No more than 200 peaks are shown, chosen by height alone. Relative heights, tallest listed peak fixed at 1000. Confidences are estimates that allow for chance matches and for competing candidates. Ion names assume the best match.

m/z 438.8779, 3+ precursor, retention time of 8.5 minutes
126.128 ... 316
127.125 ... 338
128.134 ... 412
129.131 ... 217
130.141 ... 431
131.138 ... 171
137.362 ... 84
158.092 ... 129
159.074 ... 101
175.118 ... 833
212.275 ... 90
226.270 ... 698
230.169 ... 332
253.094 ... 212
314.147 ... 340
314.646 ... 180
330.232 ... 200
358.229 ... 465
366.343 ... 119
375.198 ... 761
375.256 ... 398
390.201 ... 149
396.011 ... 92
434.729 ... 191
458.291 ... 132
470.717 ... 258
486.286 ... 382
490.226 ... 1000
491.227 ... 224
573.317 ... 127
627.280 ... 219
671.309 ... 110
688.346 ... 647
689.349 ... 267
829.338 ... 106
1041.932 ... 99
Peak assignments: [(126.128, "reporter ion"), (127.125, "reporter ion"), (128.134, "reporter ion"), (129.131, "reporter ion"), (130.141, "reporter ion"), (131.138, "reporter ion"), (158.092, "y1-NH3"), (175.118, "y1"), (230.169, "tag ion"), (253.094, "internal DH"), (314.147, "y5++"), (314.646, "y5++ iso1"), (330.232, "a1"), (358.229, "b1"), (375.198, "y3"), (458.291, "a2"), (470.717, "b6++"), (486.286, "b2"), (490.226, "y4"), (491.227, "y4 iso1"), (573.317, "b3"), (627.280, "y5"), (671.309, "b4-NH3"), (688.346, "b4"), (689.349, "b4 iso1"), (829.338, "y7")]
Proposed peptides:
1) [+229.1629]-QQSDHDAER	confident, 99%
PTMs: a TMT 6/10/11-plex tag on the N-terminus
Intensity explained: 81%
Bond coverage: 7 of 8
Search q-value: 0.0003
Species: Homo sapiens
Order not fixed by the main ion series: A7-E8

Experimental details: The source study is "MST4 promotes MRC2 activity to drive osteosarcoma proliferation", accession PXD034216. The biological material was derived from Homo sapiens. Sample details: strain: SaOS-2; material: osteosarcoma cells; tmt mix: MST4 overexpression and empty vector control, three replicates each. Proteins were subjected to digestion with trypsin. The instrument was Orbitrap Fusion, and the fragmentation method was HCD.